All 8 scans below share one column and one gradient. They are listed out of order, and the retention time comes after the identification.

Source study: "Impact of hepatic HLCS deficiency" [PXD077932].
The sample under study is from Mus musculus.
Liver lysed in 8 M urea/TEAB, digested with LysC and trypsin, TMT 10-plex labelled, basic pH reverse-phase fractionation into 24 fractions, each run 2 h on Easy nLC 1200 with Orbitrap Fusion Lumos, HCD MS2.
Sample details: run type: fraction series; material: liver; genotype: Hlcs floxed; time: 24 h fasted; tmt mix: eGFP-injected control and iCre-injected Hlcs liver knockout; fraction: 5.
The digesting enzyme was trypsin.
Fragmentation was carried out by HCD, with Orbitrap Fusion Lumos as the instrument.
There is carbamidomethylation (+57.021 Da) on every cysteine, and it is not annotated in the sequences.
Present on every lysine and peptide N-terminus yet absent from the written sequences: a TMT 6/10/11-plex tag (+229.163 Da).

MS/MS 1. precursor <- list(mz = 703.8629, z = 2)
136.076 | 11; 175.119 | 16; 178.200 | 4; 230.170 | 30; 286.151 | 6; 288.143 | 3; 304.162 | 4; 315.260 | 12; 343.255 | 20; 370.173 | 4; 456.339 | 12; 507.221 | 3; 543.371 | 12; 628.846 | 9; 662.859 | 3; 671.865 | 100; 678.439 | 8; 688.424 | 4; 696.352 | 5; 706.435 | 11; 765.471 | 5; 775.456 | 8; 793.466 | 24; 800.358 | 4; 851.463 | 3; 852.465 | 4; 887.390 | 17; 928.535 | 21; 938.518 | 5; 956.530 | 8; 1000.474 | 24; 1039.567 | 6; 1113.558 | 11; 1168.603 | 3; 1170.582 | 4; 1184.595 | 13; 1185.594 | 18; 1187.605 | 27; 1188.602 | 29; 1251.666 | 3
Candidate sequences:
#1 LISYSYM[Oxidation]ER (prob. 0.99)
Fragment annotation: [(136.08, "imm(Y)"), (175.12, "y1"), (230.17, "tag ion"), (286.15, "y2-H2O"), (304.16, "y2"), (315.26, "a1"), (343.26, "b1"), (456.34, "b2"), (543.37, "b3"), (671.87, "parent-CH4SO 2+"), (678.44, "a4"), (688.42, "b4-H2O"), (706.44, "b4"), (765.47, "a5"), (775.46, "b5-H2O"), (793.47, "b5"), (800.36, "y6-CH4SO"), (887.39, "y7-CH4SO"), (928.54, "a6"), (938.52, "b6-H2O"), (956.53, "b6"), (1000.47, "y8-CH4SO"), (1039.57, "b7-CH4SO"), (1168.60, "b8-CH4SO")]
Retention time: 52.9 min

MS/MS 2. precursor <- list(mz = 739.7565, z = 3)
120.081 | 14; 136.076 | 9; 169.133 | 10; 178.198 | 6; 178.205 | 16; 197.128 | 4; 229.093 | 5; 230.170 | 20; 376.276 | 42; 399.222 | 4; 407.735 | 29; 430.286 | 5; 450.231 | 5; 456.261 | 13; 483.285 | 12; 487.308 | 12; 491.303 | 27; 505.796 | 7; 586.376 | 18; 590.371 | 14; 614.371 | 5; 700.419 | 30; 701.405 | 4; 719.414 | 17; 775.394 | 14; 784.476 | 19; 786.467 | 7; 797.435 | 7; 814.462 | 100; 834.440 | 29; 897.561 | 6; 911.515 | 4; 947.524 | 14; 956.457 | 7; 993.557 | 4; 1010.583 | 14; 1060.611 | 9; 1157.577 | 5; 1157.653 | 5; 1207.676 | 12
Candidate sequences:
#1 TVGVNNPVFLLDEVDK (prob. 0.99)
Fragment annotation: [(120.08, "imm(F)"), (169.13, "internal PV-CO"), (197.13, "internal PV"), (229.09, "internal NN"), (230.17, "tag ion"), (376.28, "y1"), (430.29, "b2"), (487.31, "b3"), (491.30, "y2"), (586.38, "b4"), (590.37, "y3"), (700.42, "b5"), (701.41, "y4-H2O"), (719.41, "y4"), (786.47, "a6"), (797.44, "b6-NH3"), (814.46, "b6"), (834.44, "y5"), (911.52, "b7"), (947.52, "y6"), (993.56, "b8-NH3"), (1010.58, "b8"), (1060.61, "y7"), (1157.65, "b9"), (1207.68, "y8")]
Retention time: 71.2 min

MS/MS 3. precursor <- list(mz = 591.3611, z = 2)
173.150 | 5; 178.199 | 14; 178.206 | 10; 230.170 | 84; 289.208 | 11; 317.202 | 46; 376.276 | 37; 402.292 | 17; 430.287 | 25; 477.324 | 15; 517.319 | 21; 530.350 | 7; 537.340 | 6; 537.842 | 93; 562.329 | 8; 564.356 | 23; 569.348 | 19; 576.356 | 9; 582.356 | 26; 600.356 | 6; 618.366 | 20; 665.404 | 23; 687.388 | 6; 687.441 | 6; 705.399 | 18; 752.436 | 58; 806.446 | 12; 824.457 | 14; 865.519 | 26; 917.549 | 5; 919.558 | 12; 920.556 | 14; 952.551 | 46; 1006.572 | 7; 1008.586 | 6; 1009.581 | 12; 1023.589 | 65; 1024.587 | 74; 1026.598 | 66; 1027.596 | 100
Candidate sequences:
#1 SISTSTK (prob. 0.99)
Fragment annotation: [(230.17, "tag ion"), (289.21, "a1"), (317.20, "b1"), (376.28, "y1"), (402.29, "a2"), (430.29, "b2"), (477.32, "y2"), (517.32, "b3"), (564.36, "y3"), (582.36, "parent-H2O 2+"), (600.36, "b4-H2O"), (618.37, "b4"), (665.40, "y4"), (687.39, "b5-H2O"), (705.40, "b5"), (752.44, "y5"), (806.45, "b6"), (865.52, "y6")]
Retention time: 28.5 min

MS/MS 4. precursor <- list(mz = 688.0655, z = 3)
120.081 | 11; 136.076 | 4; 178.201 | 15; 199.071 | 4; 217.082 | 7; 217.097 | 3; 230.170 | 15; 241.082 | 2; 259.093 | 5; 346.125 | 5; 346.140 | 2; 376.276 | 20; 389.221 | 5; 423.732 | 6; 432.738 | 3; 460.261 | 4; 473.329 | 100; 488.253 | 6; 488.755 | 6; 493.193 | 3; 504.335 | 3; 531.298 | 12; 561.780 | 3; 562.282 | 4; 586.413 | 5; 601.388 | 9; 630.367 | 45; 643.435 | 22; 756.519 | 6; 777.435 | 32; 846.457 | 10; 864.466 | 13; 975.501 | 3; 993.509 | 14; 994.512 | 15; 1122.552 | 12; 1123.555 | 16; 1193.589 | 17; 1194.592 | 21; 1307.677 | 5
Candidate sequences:
#1 TEAVFSEEALIGIPK (prob. 0.99)
Fragment annotation: [(120.08, "imm(F)"), (199.07, "internal SE-H2O"), (217.08, "internal SE"), (230.17, "tag ion"), (241.08, "internal EE-H2O"), (259.09, "internal EE"), (346.13, "internal SEE"), (376.28, "y1"), (460.26, "b2"), (473.33, "y2"), (493.19, "internal FSEE"), (531.30, "b3"), (586.41, "y3"), (630.37, "b4"), (643.44, "y4"), (756.52, "y5"), (777.44, "b5"), (846.46, "b6-H2O"), (864.47, "b6"), (975.50, "b7-H2O"), (993.51, "b7"), (994.51, "b7 M+1"), (1122.55, "b8"), (1123.56, "b8 M+1"), (1193.59, "b9"), (1194.59, "b9 M+1")]
Retention time: 68.3 min

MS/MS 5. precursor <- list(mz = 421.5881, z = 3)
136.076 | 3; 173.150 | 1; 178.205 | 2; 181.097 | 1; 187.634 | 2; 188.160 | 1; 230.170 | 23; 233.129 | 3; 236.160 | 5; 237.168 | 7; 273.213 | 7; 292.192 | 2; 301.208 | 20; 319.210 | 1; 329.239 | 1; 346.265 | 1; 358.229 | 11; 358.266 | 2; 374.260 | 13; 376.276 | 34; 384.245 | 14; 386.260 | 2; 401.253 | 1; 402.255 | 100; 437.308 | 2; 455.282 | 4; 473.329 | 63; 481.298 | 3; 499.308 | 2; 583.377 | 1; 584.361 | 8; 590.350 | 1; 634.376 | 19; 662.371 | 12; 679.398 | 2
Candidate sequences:
#1 ATPYQPK (prob. 0.99)
Fragment annotation: [(136.08, "imm(Y)"), (230.17, "tag ion"), (237.17, "y2 2+"), (273.21, "a1"), (301.21, "b1"), (358.27, "y1-H2O"), (374.26, "a2"), (376.28, "y1"), (384.25, "b2-H2O"), (402.26, "b2"), (473.33, "y2"), (481.30, "b3-H2O"), (499.31, "b3"), (583.38, "y3-H2O"), (584.36, "y3-NH3"), (634.38, "a4"), (662.37, "b4")]
Retention time: 32.1 min

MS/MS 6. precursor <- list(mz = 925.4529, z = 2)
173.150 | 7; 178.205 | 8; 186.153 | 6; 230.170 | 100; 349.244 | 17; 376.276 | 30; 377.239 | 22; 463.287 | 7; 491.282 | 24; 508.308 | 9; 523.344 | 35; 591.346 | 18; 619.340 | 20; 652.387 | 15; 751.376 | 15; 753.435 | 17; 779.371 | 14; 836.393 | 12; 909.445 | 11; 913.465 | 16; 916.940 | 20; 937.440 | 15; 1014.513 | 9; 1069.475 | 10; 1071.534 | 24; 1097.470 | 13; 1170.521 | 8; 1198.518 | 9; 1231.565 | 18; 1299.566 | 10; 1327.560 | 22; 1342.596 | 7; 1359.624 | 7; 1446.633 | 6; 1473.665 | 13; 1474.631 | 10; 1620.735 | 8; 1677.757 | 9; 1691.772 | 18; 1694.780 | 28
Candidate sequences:
#1 FNQCGTCTEFK (prob. 0.99)
Fragment annotation: [(230.17, "tag ion"), (349.24, "a1"), (376.28, "y1"), (377.24, "b1"), (463.29, "a2"), (491.28, "b2"), (523.34, "y2"), (591.35, "a3"), (619.34, "b3"), (652.39, "y3"), (751.38, "a4"), (753.44, "y4"), (779.37, "b4"), (836.39, "b5"), (909.45, "a6"), (913.47, "y5"), (916.94, "parent-NH3 2+"), (937.44, "b6"), (1014.51, "y6"), (1069.48, "a7"), (1071.53, "y7"), (1097.47, "b7"), (1170.52, "a8"), (1198.52, "b8"), (1231.57, "y8"), (1299.57, "a9"), (1327.56, "b9"), (1342.60, "y9-NH3"), (1359.62, "y9"), (1446.63, "a10"), (1473.67, "y10"), (1474.63, "b10")]
Retention time: 50.6 min

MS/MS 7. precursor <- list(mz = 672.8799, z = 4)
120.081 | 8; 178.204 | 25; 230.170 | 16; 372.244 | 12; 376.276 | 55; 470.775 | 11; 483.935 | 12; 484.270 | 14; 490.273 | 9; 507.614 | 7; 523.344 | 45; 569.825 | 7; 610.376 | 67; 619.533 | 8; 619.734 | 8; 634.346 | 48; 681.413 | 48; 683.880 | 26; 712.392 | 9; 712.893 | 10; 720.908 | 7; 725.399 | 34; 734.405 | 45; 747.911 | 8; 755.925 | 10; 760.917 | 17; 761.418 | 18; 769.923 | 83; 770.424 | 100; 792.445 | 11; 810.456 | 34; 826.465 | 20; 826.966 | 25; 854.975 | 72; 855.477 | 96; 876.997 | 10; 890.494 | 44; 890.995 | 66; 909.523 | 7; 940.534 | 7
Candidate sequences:
#1 AAPLSRDPTEVTAIGAVEASFK (prob. 0.99)
Fragment annotation: [(120.08, "imm(F)"), (230.17, "tag ion"), (372.24, "b2"), (376.28, "y1"), (470.78, "b7 2+"), (523.34, "y2"), (569.83, "b9 2+"), (610.38, "y3"), (634.35, "b10 2+"), (681.41, "y4"), (683.88, "b11 2+"), (725.40, "b12-H2O 2+"), (734.41, "b12 2+"), (760.92, "b13-H2O 2+"), (761.42, "b13-H2O 2+ M+1"), (769.92, "b13 2+"), (770.42, "b13 2+ M+1"), (792.45, "y5-H2O"), (810.46, "y5"), (826.47, "b14 2+"), (826.97, "b14 2+ M+1"), (854.98, "b15 2+"), (855.48, "b15 2+ M+1"), (890.49, "b16 2+"), (891.00, "b16 2+ M+1"), (909.52, "y6"), (940.53, "b7")]
Retention time: 66.1 min

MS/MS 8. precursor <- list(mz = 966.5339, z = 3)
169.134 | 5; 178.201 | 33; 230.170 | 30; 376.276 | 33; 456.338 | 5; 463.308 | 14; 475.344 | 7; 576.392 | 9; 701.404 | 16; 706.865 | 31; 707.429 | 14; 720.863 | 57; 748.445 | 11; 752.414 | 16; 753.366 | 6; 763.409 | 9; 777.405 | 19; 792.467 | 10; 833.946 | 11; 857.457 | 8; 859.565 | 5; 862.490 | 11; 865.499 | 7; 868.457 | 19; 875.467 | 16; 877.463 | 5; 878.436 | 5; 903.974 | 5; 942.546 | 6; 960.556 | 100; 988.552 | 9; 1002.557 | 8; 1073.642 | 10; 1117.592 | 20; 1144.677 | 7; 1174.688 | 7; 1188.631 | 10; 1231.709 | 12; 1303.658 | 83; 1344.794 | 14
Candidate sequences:
#1 VSLGDSSLEADHIISAIPASELSK (prob. 0.99)
Fragment annotation: [(230.17, "tag ion"), (376.28, "y1"), (463.31, "y2"), (576.39, "y3"), (701.40, "b5"), (720.86, "b12 2+"), (777.41, "b13 2+"), (792.47, "y5"), (833.95, "b14 2+"), (857.46, "b7-H2O"), (868.46, "b15-H2O 2+"), (875.47, "b7"), (877.46, "b15 2+"), (903.97, "b16-H2O 2+"), (942.55, "y7-H2O"), (960.56, "y7"), (988.55, "b8"), (1073.64, "y8"), (1117.59, "b9"), (1144.68, "y9"), (1188.63, "b10"), (1231.71, "y10"), (1303.66, "b11"), (1344.79, "y11")]
Retention time: 68.0 min